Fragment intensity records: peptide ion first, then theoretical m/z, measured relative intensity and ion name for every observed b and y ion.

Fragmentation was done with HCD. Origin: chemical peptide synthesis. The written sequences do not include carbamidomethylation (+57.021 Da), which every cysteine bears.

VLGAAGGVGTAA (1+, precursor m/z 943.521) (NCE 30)
213.160 8 b2
270.181 26 b3
319.161 12 y4
341.218 22 b4
412.255 25 b5
418.230 16 y5
475.251 12 y6
526.298 100 b7
532.273 25 y7
603.310 11 y8
625.367 58 b8
682.388 14 b9
783.436 16 b10

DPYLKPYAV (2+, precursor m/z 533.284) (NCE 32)
118.086 57 y1
189.123 39 y2
213.087 58 b2
352.187 6 y3
376.150 80 b3
439.226 3 b7 2+
449.239 100 y4
474.745 6 b8 2+
475.771 33 y8 2+
489.234 27 b4
577.334 65 y5
617.329 7 b5
690.419 48 y6
714.382 3 b6
853.482 43 y7
877.445 15 b7
948.483 20 b8

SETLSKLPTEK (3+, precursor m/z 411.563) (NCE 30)
147.113 21 y1
217.082 45 b2
237.632 20 y4 2+
276.155 15 y2
294.174 4 y5 2+
318.130 9 b3
358.221 3 y6 2+
377.203 18 y3
401.737 19 y7 2+
431.214 1 b4
458.279 14 y8 2+
474.256 100 y4
508.803 27 y9 2+
518.246 2 b5
573.324 4 y10 2+
587.340 32 y5
646.341 1 b6
715.435 13 y6
802.467 60 y7
915.551 4 y8

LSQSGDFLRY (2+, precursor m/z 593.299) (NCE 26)
182.081 10 y1
201.123 48 b2
329.182 13 b3
338.182 41 y2
385.695 2 y6 2+
416.214 17 b4
429.211 1 y7 2+
451.266 26 y3
473.235 2 b5
493.241 73 y8 2+
502.762 13 b9 2+
536.757 28 y9 2+
588.262 3 b6
598.335 28 y4
713.362 10 y5
735.331 1 b7
770.383 50 y6
857.415 100 y7
985.474 33 y8
1004.516 1 b9
1072.506 35 y9

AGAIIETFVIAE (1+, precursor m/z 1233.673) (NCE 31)
148.060 3 y1
200.103 24 b3
219.098 5 y2
313.187 100 b4
426.271 48 b5
555.314 38 b6
656.361 65 b7
803.430 73 b8
902.498 68 b9
1015.582 6 b10

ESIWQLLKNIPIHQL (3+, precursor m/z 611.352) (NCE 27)
132.102 11 y1
260.160 8 y2
304.182 10 y5 2+
330.166 8 b3
397.219 25 y3
481.793 6 y8 2+
499.787 2 b8 2+
510.303 4 y4
538.335 2 y9 2+
556.809 14 b9 2+
594.877 4 y10 2+
607.356 100 y5
613.351 4 b10 2+
644.304 4 b5
658.906 10 y11 2+
720.440 5 y6
751.946 11 y12 2+
757.388 6 b6
786.948 19 b13 2+
834.483 12 y7
850.978 8 b14 2+
870.472 9 b7
962.578 8 y8
998.567 2 b8
1075.662 4 y9
1112.610 14 b9
1188.746 2 y10
1225.694 2 b10

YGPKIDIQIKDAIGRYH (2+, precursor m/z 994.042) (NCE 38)
156.077 39 y1
221.092 6 b2
318.145 8 b3
319.140 15 y2
446.240 17 b4
532.263 19 y4
559.324 23 b5
645.347 8 y5
674.351 22 b6
716.384 100 y6
787.435 13 b7
831.411 28 y7
915.493 6 b8
959.506 40 y8
1072.590 34 y9
1200.648 32 y10
1313.732 42 y11
1428.759 51 y12
1541.844 21 y13
1669.938 6 y14

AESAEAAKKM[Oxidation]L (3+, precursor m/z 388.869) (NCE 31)
201.087 100 b2
279.137 17 y2
288.119 42 b3
339.204 19 y6 2+
359.156 12 b4
403.726 21 y7 2+
407.232 71 y3
439.244 21 y8 2+
482.760 46 y9 2+
535.327 38 y4
606.364 56 y5
677.401 77 y6
806.444 40 y7
877.481 8 y8